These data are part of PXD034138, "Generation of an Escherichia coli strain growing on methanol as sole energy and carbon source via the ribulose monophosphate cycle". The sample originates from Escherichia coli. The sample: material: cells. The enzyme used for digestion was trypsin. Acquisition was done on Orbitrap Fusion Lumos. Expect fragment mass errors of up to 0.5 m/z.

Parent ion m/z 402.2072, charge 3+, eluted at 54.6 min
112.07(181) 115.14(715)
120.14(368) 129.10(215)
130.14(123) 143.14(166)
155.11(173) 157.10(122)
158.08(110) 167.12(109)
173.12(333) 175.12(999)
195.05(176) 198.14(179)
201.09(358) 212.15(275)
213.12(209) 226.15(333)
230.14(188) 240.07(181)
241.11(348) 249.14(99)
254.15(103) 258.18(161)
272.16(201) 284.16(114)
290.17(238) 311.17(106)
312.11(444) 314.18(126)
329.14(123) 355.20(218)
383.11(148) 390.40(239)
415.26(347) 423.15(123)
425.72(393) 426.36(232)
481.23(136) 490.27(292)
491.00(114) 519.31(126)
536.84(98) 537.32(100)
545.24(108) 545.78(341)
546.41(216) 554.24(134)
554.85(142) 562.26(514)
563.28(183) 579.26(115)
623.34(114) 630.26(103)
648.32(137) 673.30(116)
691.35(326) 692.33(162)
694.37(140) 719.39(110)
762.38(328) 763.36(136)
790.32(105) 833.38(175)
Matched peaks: y1 +R (175.12); y4 +FTR (579.26); y4++ (290.17); y6++ +AE (390.40); y7++ +A (425.72); y8++ +E (490.27); y9++ +Q (554.24); b2 +PQ (226.15); b3 +E (355.20); b5++ +AA (249.14); y1-H2O (157.10); y3-NH3 (415.26); a2 (198.14); F immonium (120.14)
Candidates:
#1 PQEAAEFTRR [99%]
Mods: none
Chemical formula: C51H81N17O17
Precursor mass error: +0.1 ppm
Backbone bonds with an ion: 7 of 9
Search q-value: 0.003
Protein: Transketolase 1 (tktA, P27302)
Location: 319-328
Taxon: Escherichia coli
Termini: one end was not made by the enzyme